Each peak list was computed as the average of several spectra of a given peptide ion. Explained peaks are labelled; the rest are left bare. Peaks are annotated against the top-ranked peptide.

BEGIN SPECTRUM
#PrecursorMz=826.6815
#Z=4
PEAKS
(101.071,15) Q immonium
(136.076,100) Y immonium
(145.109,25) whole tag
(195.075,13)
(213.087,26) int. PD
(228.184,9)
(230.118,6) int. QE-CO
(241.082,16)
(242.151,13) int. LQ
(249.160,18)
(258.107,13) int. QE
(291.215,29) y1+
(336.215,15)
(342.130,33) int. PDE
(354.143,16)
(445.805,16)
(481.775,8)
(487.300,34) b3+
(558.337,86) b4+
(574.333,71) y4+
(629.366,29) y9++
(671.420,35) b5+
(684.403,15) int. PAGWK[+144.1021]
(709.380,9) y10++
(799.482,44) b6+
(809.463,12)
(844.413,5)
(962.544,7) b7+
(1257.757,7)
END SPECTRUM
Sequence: [+144.1021]-TLQALQYIQENPDEVC[+57.0215]PAGWK[+144.1021]PGEK[+144.1021], 90%
PTMs: an iTRAQ 4-plex tag on the N-terminus, carbamidomethylation on C16, an iTRAQ 4-plex tag on K21 and an iTRAQ 4-plex tag on K25 | Backbone bonds with an ion: 9 of 24 | Order not fixed by the main ion series: T1-Q3, I8-V15, P17-K21, P22-E24

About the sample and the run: Origin (species): Arabidopsis thaliana. Fragmentation type: HCD.